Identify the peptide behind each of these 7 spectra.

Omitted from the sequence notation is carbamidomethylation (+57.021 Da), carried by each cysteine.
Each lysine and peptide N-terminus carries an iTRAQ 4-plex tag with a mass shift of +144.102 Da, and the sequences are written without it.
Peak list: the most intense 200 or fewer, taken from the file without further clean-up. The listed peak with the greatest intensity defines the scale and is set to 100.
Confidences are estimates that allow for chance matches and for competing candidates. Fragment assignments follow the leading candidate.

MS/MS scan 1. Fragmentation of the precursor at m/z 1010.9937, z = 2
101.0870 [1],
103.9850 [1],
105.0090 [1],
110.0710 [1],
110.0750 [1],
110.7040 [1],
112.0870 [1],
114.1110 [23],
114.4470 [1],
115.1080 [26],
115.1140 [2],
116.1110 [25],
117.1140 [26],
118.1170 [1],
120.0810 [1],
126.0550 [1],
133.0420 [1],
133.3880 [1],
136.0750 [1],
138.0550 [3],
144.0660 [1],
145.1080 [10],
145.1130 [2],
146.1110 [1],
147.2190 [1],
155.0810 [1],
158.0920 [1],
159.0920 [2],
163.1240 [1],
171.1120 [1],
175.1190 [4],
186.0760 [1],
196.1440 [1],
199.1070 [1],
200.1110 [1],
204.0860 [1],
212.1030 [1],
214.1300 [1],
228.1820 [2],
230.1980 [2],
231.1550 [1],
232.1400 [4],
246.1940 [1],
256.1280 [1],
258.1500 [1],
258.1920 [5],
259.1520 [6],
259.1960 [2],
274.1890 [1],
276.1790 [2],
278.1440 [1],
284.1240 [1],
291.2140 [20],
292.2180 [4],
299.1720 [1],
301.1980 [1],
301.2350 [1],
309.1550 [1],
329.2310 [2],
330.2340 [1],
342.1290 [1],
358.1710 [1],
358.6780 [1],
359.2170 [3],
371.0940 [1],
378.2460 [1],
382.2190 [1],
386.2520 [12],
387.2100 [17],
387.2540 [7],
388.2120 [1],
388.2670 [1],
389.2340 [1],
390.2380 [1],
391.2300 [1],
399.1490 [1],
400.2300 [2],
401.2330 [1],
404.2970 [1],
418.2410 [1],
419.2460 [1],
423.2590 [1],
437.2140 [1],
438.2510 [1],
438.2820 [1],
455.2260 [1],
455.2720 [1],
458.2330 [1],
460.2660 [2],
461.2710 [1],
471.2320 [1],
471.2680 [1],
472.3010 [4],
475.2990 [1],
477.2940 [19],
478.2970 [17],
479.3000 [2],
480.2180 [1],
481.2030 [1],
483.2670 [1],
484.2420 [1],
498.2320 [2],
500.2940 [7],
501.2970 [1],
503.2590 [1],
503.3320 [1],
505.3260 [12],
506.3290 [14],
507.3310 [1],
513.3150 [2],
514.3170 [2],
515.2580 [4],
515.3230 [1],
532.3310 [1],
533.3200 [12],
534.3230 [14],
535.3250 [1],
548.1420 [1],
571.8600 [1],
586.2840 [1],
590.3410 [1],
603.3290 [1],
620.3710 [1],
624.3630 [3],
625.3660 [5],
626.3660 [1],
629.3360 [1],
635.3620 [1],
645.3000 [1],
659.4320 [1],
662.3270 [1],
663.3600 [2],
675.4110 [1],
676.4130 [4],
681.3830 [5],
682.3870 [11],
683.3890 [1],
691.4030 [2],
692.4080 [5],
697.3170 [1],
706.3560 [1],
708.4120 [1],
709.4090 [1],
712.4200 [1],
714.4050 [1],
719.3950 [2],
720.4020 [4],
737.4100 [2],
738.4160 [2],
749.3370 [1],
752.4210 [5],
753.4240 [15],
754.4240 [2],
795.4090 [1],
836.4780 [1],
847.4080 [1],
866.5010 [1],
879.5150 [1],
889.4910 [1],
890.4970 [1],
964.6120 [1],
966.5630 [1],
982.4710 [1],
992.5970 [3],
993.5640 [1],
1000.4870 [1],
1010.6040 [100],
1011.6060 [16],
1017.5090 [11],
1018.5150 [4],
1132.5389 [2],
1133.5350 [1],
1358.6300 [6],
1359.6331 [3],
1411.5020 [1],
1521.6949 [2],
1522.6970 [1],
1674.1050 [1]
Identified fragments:
mz,ion
112.09,imm. R-NH3
114.11,reporter ion
115.11,reporter ion
115.11,reporter ion
116.11,reporter ion
117.11,reporter ion
118.12,reporter ion iso1
120.08,imm. F
136.08,imm. Y
145.11,cleaved tag
146.11,cleaved tag iso1
158.09,y1-NH3
175.12,y1
214.13,y2-H2O
231.16,a1
232.14,y2
259.15,b1
284.12,int PGE
299.17,int LGQ
342.13,int PED
359.22,a2
387.21,b2
388.21,b2 iso1
399.15,int PEDG
472.30,a3
483.27,b3-NH3
498.23,y5-NH3
500.29,b3
501.30,b3 iso1
515.26,y5
635.36,a4
645.30,y6-NH3
662.33,y6
663.36,b4
847.41,y8
1000.49,y10-NH3
1017.51,y10
1018.52,y10 iso1
1132.54,y11
1133.54,y11 iso1
1358.63,y13
1359.63,y13 iso1
1521.69,y14
1522.70,y14 iso1
Top hit: NQIYPEDGLGQFPGEGR
Match probability: 99%
From protein: UBX domain-containing protein 11 (Ubxn11, Q9D572)
Measured neutral mass: 2019.973 Da

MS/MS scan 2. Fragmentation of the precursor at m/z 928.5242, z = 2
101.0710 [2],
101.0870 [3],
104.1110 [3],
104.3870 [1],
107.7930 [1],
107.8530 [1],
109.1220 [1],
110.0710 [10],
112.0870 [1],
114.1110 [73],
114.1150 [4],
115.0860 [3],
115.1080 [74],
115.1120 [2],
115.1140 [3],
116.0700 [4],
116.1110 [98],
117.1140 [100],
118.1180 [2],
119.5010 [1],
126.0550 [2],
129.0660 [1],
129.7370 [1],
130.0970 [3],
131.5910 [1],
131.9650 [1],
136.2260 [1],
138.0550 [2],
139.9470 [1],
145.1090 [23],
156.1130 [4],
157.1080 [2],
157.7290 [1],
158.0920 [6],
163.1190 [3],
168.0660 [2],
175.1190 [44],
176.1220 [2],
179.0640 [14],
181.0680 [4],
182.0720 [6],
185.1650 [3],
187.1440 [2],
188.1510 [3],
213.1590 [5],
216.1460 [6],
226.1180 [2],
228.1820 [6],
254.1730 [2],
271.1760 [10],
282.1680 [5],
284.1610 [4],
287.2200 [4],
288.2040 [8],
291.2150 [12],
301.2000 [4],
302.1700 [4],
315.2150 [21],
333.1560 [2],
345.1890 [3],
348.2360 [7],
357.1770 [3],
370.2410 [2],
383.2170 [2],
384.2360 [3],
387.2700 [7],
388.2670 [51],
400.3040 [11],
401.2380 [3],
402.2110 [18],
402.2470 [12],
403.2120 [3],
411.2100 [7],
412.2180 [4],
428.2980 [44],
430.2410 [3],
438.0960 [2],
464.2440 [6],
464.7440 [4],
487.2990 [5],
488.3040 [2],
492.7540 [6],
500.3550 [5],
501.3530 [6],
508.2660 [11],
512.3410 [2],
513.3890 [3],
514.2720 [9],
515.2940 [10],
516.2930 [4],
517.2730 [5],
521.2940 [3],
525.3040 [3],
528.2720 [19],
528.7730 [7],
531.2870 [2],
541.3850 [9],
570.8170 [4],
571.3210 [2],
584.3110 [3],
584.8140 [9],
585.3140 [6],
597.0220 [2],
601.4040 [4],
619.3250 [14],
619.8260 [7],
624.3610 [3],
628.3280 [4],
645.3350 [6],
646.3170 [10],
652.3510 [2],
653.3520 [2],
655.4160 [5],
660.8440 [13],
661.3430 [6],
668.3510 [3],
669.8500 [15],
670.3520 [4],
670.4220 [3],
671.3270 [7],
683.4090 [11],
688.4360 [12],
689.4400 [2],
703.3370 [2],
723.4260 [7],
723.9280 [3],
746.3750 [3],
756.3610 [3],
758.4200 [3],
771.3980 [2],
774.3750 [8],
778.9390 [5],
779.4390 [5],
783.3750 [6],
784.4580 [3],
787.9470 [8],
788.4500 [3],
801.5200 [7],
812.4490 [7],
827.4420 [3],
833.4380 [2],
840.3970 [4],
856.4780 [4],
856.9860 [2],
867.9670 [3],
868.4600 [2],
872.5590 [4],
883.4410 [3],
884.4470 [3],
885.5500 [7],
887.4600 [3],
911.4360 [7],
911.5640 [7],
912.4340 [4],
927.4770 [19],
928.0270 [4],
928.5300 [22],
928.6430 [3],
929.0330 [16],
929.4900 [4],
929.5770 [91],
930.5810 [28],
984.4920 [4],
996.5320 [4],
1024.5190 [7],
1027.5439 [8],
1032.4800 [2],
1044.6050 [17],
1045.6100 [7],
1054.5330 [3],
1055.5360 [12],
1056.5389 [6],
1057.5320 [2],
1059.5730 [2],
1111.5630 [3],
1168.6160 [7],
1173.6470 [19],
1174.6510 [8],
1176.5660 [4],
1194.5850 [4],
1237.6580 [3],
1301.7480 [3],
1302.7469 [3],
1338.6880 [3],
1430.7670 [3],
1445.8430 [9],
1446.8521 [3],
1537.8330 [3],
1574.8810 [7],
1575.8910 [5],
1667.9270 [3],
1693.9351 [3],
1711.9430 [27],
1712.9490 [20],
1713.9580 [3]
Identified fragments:
mz,ion
110.07,imm. H
112.09,imm. R-NH3
114.11,reporter ion
114.12,reporter ion
115.11,reporter ion
115.11,reporter ion
115.11,reporter ion
116.11,reporter ion
117.11,reporter ion
118.12,reporter ion iso1
145.11,cleaved tag
157.11,y1-H2O
158.09,y1-NH3
175.12,y1
176.12,y1 iso1
254.17,a1
271.18,y2-NH3
282.17,b1
284.16,int IST-H2O
288.20,y2
302.17,int IST
357.18,int DGAI
370.24,y3-NH3
383.22,a2
387.27,y3
401.24,int STIV
411.21,b2
500.36,y4
517.27,int KED
528.27,b7(2+)
528.77,b7(2+) iso1
531.29,int EKE
584.81,b8(2+)
585.31,b8(2+) iso1
601.40,y5
619.33,b9-H2O(2+)
619.83,b9-H2O(2+) iso1
628.33,b9(2+)
646.32,int EKED
655.42,a3
669.85,b10-H2O(2+)
670.35,b10-H2O(2+) iso1
670.42,y6-H2O
683.41,b3
688.44,y6
689.44,y6 iso1
723.43,y12(2+)
723.93,y12(2+) iso1
778.94,y13-H2O(2+)
779.44,y13-H2O(2+) iso1
784.46,a4
787.95,y13(2+)
788.45,y13(2+) iso1
801.52,y7
812.45,b4
872.56,y8
911.56,y9-H2O
928.53,precursor(2+)
929.03,precursor(2+) iso1
984.49,b6
1027.54,a7
1044.61,y10
1045.61,y10 iso1
1055.54,b7
1056.54,b7 iso1
1168.62,b8
1173.65,y11
1174.65,y11 iso1
1338.69,b10-H2O
1445.84,y12
1446.85,y12 iso1
1574.88,y13
1575.89,y13 iso1
Top hit: HEKEDGAISTIVLR
Match probability: 99%
Measured neutral mass: 1855.034 Da

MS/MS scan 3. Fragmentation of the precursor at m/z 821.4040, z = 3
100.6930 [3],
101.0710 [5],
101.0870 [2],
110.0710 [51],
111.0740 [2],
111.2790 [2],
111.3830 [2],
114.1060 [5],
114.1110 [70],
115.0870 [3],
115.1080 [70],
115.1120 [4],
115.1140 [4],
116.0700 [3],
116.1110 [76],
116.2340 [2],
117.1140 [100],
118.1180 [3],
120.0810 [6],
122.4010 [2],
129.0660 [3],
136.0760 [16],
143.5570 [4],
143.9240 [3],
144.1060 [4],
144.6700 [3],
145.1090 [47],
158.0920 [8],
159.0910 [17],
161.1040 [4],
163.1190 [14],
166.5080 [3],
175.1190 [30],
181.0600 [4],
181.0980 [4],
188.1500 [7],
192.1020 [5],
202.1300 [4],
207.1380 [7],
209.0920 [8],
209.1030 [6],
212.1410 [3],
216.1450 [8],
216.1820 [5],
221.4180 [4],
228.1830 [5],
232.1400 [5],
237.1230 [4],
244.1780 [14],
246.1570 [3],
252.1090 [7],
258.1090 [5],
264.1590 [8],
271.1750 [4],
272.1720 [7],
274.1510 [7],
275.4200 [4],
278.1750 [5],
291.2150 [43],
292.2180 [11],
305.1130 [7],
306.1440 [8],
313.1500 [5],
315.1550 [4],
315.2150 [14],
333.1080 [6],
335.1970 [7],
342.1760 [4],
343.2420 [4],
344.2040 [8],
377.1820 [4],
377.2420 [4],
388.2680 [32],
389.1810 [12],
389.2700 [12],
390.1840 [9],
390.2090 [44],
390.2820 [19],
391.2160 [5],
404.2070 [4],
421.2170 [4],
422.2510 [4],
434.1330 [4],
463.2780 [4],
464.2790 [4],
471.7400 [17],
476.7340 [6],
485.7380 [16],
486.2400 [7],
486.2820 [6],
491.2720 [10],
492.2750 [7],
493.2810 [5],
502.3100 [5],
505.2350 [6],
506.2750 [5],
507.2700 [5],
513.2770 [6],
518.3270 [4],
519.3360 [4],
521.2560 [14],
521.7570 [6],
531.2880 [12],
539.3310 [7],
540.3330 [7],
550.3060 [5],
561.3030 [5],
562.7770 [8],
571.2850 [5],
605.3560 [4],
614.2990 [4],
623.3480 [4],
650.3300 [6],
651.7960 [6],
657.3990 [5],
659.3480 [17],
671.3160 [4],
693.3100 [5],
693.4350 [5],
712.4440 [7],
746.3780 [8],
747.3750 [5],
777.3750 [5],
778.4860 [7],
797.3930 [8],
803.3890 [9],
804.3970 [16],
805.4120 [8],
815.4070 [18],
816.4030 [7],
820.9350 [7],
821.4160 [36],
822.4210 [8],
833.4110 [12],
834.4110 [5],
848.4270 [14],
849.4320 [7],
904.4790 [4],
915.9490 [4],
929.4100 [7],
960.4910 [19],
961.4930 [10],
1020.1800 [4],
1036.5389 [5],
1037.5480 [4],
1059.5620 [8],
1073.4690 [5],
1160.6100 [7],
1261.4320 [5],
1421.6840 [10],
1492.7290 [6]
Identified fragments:
mz,ion
101.07,imm. Q
110.07,imm. H
111.07,imm. H iso1
114.11,reporter ion
114.11,reporter ion
115.11,reporter ion
115.11,reporter ion
115.11,reporter ion
116.11,reporter ion
117.11,reporter ion
118.12,reporter ion iso1
129.07,int AG
145.11,cleaved tag
158.09,y1-NH3
159.09,imm. W
175.12,y1
209.10,int HA
216.18,a1
244.18,b1
258.11,int EQ
315.22,b2
390.21,y4
391.22,y4 iso1
471.74,y9-H2O(2+)
476.73,b8-H2O(2+)
485.74,b8(2+)
486.24,b8(2+) iso1
505.24,y5
513.28,b4-H2O
521.26,b9(2+)
521.76,b9(2+) iso1
531.29,b4
562.78,b10-H2O(2+)
651.80,b11(2+)
659.35,b5
693.31,b12-H2O(2+)
746.38,b6
747.38,b6 iso1
804.40,y7
805.41,a7
833.41,b7
834.41,b7 iso1
960.49,y9
961.49,y9 iso1
1059.56,y10
1160.61,y11
1421.68,y13
1492.73,y14
Top hit: VASEQSSHATCTVGVWIDAGSR
Match probability: 90%
From protein: Cytochrome b-c1 complex subunit 1, mitochondrial (Uqcrc1, Q9CZ13)
Measured neutral mass: 2461.190 Da

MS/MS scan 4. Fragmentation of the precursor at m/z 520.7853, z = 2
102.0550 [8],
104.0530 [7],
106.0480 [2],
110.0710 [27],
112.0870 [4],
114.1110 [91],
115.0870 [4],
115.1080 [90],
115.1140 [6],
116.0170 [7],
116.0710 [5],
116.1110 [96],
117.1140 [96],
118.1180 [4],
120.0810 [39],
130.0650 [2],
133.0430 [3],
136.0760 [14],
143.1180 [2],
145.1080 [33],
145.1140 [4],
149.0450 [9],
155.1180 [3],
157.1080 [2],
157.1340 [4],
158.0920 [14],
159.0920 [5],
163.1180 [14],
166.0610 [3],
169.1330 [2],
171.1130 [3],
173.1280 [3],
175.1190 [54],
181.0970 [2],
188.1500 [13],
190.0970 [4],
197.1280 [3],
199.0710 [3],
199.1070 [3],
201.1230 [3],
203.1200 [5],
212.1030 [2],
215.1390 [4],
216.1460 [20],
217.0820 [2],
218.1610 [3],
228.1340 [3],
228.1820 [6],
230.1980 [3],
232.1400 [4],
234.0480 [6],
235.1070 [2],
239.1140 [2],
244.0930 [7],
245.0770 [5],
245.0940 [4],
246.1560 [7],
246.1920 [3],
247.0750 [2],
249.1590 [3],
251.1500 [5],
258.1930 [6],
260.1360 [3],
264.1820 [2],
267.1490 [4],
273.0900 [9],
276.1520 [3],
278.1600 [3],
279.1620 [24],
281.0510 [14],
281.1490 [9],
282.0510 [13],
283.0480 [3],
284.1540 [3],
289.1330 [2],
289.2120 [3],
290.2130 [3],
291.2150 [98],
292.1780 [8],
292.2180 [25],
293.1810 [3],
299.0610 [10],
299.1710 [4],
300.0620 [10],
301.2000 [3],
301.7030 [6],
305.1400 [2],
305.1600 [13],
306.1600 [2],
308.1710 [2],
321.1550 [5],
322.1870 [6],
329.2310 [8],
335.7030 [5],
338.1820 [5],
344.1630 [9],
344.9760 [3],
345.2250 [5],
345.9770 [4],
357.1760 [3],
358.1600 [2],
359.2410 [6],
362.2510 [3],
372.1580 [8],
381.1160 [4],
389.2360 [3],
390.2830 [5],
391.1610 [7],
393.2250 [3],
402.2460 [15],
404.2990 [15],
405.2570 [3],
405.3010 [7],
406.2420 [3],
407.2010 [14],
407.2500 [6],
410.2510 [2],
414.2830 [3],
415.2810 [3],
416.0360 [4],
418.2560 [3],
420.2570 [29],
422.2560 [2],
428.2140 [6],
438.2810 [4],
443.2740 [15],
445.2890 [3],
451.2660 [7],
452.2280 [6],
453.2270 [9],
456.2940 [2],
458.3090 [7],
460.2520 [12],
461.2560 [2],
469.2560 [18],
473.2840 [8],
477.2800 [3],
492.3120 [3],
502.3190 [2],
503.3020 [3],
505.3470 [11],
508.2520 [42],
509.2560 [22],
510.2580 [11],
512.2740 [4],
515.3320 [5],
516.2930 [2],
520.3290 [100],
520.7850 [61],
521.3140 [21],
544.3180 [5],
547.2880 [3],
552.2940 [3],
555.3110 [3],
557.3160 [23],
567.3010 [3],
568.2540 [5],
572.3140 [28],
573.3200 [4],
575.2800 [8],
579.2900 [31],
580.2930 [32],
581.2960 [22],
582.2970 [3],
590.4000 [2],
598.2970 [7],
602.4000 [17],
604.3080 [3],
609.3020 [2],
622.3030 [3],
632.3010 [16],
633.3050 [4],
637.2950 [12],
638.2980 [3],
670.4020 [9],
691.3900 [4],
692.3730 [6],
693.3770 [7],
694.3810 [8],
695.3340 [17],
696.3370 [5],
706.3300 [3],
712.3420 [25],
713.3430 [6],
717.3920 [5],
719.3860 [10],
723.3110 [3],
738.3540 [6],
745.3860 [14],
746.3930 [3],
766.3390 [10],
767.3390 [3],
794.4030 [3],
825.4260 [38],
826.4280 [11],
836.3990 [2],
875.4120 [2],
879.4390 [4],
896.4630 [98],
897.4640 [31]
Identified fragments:
mz,ion
102.06,imm. E
112.09,imm. R-NH3
114.11,reporter ion
115.11,reporter ion
115.11,reporter ion
116.11,reporter ion
117.11,reporter ion
118.12,reporter ion iso1
120.08,imm. F
145.11,cleaved tag
157.11,y1-H2O
158.09,y1-NH3
175.12,y1
188.15,a1
216.15,b1
305.16,y2-NH3
306.16,y2-NH3 iso1
322.19,y2
329.23,b2
357.18,int INE
391.16,int NEF
415.28,a3
443.27,b3
452.23,y3-NH3
469.26,y3
512.27,precursor-NH3(2+)
520.79,precursor(2+)
544.32,a4
572.31,b4
573.32,b4 iso1
580.29,y4-H2O
581.30,y4-H2O iso1
582.30,y4-H2O iso2
598.30,y4
691.39,a5
712.34,y5
713.34,y5 iso1
719.39,b5
825.43,y6
826.43,y6 iso1
Top hit: AINEFFR
Match probability: 99%
Measured neutral mass: 1039.556 Da

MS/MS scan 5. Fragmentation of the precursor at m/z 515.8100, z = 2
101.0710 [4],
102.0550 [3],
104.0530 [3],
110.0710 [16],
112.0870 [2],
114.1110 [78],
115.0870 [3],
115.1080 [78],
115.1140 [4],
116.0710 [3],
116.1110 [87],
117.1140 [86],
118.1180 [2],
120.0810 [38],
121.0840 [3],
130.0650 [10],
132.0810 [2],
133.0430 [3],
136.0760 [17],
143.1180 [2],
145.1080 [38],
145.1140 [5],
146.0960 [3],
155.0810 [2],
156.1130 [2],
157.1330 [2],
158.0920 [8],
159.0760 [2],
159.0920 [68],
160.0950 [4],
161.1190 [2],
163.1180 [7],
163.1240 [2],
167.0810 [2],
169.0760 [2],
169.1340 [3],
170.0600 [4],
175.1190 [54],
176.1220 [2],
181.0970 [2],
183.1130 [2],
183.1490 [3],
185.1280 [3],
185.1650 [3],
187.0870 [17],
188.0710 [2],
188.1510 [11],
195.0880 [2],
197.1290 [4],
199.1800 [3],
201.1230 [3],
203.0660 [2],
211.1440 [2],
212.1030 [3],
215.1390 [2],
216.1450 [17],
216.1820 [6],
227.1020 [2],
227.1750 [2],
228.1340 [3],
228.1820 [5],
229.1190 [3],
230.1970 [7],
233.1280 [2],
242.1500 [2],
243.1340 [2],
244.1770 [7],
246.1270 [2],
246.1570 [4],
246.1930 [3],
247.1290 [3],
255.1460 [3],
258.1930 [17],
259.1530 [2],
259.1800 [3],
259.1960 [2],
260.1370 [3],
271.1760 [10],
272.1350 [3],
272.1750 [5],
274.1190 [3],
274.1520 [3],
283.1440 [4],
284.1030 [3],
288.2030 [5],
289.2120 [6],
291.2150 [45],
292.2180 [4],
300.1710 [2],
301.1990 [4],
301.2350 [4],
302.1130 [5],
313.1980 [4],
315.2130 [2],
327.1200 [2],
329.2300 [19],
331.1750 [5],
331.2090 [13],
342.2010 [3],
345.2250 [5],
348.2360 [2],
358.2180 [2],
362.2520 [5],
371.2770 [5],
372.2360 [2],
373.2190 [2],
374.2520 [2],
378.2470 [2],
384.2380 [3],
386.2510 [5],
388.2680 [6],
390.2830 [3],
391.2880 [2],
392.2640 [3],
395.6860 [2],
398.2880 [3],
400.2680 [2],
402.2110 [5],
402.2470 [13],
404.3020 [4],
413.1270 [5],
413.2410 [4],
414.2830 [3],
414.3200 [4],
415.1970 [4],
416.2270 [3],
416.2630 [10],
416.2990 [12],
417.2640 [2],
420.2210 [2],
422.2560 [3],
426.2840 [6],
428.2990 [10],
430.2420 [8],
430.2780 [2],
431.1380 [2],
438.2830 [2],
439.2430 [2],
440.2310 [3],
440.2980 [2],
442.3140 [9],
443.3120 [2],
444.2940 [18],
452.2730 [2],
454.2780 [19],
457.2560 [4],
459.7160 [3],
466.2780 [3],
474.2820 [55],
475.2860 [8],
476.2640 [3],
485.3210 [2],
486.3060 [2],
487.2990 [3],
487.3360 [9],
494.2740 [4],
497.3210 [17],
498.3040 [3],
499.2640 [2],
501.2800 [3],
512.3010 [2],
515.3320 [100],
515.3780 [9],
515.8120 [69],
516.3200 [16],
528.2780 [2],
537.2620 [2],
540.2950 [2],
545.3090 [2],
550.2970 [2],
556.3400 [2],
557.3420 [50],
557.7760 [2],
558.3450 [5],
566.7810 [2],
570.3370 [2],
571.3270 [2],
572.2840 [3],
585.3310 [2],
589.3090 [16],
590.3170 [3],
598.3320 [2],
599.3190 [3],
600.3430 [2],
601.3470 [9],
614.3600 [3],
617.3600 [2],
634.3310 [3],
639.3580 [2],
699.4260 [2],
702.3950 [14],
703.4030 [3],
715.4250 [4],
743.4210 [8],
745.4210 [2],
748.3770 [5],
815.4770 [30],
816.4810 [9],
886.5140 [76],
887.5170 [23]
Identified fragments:
mz,ion
112.09,imm. R-NH3
114.11,reporter ion
115.11,reporter ion
115.11,reporter ion
116.11,reporter ion
117.11,reporter ion
118.12,reporter ion iso1
145.11,cleaved tag
158.09,y1-NH3
159.09,imm. W
160.10,imm. W iso1
175.12,y1
176.12,y1 iso1
188.15,a1
216.15,b1
271.18,y2-NH3
288.20,y2
301.24,a2
329.23,b2
342.20,int LID
414.32,a3
415.20,int IDW
442.31,b3
457.26,y3-NH3
474.28,y3
475.29,y3 iso1
515.81,precursor(2+)
528.28,int LIDW
557.34,b4
558.35,b4 iso1
572.28,y4-NH3
589.31,y4
590.32,y4 iso1
702.40,y5
703.40,y5 iso1
715.43,a5
743.42,b5
815.48,y6
816.48,y6 iso1
Top hit: ALIDWIR
Match probability: 99%
From protein: Carboxypeptidase D (Cpd, O89001)
Measured neutral mass: 1029.605 Da

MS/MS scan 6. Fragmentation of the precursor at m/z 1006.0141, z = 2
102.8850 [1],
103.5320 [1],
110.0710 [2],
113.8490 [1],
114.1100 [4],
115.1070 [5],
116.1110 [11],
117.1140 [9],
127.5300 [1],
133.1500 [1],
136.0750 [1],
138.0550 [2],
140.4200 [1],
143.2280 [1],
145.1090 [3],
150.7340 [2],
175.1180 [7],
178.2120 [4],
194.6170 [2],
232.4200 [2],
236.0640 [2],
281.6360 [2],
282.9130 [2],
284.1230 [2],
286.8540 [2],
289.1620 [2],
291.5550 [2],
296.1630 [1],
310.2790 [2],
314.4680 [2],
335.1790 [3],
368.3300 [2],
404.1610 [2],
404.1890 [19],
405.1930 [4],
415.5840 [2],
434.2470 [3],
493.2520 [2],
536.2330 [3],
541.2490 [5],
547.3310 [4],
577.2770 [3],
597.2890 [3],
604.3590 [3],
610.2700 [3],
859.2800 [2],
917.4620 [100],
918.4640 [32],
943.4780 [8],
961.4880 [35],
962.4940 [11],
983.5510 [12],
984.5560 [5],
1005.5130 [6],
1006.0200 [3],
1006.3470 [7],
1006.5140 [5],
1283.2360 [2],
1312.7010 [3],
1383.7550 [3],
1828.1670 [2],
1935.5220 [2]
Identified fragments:
mz,ion
110.07,imm. H
114.11,reporter ion
115.11,reporter ion
116.11,reporter ion
117.11,reporter ion
145.11,cleaved tag
175.12,y1
289.16,b2
404.19,b3
405.19,b3 iso1
541.25,b4
610.27,b5-H2O
983.55,y9
984.56,y9 iso1
1312.70,y12
1383.76,y13
Top hit: GSDHSASLEPGELAELVR
Match probability: 90%
From protein: N-acetylneuraminate-9-phosphate synthase (Nans, Q99J77)
Measured neutral mass: 2010.014 Da

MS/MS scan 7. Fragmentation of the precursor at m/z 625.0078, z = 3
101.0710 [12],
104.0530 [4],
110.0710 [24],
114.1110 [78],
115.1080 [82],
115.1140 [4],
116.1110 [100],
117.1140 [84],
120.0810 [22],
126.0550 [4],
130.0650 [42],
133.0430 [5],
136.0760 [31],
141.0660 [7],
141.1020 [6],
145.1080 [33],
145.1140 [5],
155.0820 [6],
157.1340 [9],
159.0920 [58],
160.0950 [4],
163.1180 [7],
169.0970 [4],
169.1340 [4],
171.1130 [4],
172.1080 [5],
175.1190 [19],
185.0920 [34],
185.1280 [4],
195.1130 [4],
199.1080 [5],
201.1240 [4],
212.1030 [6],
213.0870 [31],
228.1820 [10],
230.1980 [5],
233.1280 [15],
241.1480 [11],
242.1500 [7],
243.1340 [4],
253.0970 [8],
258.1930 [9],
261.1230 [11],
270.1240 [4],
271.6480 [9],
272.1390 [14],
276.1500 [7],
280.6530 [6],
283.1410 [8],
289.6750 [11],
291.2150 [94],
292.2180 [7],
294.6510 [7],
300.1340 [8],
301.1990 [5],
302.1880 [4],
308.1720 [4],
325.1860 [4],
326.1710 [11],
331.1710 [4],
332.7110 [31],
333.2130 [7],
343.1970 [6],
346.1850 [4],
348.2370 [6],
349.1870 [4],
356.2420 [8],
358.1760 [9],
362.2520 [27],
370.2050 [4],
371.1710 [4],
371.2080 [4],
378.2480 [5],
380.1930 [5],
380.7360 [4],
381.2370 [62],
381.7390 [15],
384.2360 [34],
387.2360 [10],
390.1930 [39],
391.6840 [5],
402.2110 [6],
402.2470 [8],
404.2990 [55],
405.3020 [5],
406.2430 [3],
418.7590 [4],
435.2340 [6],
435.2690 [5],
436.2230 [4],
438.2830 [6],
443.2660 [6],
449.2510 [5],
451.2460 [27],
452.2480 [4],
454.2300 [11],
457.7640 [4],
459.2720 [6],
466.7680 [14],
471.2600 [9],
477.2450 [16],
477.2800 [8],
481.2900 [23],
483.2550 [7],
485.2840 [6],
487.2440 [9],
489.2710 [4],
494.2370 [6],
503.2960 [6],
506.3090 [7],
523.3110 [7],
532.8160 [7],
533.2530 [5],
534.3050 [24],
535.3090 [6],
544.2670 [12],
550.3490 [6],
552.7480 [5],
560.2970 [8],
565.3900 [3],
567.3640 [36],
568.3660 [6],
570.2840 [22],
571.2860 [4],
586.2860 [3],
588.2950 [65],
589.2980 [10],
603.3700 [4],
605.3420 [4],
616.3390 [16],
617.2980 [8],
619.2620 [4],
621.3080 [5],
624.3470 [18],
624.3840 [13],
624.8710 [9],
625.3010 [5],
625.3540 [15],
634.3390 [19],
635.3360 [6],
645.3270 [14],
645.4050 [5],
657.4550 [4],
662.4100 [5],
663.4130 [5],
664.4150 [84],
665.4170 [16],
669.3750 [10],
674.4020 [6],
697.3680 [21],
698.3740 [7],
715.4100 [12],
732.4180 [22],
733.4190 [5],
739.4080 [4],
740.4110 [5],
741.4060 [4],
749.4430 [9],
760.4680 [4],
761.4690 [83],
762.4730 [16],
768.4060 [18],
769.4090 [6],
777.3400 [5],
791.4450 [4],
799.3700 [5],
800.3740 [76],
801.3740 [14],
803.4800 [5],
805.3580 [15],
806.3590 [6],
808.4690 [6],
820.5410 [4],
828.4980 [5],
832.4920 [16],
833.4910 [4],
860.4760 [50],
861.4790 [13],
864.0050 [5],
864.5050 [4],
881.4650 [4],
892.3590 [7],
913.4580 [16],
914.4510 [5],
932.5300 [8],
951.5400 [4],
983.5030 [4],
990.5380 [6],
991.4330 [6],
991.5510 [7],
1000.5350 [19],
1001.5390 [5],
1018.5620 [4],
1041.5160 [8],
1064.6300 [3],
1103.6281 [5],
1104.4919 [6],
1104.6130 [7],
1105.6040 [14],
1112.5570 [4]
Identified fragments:
mz,ion
101.07,imm. Q
104.05,imm. M
114.11,reporter ion
115.11,reporter ion
115.11,reporter ion
116.11,reporter ion
117.11,reporter ion
136.08,imm. Y
141.10,int AP-CO
145.11,cleaved tag
169.10,int AP
171.11,int PT-CO
185.09,int PD-CO
195.11,int PP
199.11,int PT
212.10,int NP
213.09,int PD
233.13,int PY-CO
242.15,int LQ
261.12,int PY
276.15,b1
291.22,y1
292.22,y1 iso1
326.17,int PDL
332.71,y4(2+)
333.21,y4(2+) iso1
358.18,int PPY
381.24,y5(2+)
381.74,y5(2+) iso1
390.19,b2
404.30,y2
405.30,y2 iso1
454.23,int PDLQ
471.26,int PPYL
487.24,b3
560.30,a4
567.36,y3
568.37,y3 iso1
570.28,b4-H2O
571.29,b4-H2O iso1
588.30,b4
589.30,b4 iso1
664.42,y4
665.42,y4 iso1
761.47,y5
762.47,y5 iso1
800.37,b6
801.37,b6 iso1
913.46,b7
1041.52,b8
1112.56,b9
Top hit: MNPTPDLQAPPYLK
Match probability: 99%
From protein: EF-hand domain-containing family member C2 (Efhc2, Q9D485)
Measured neutral mass: 1872.002 Da

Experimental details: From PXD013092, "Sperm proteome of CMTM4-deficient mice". The biological material was derived from Mus musculus. The digesting enzyme was trypsin. The instrument in this experiment was Q Exactive.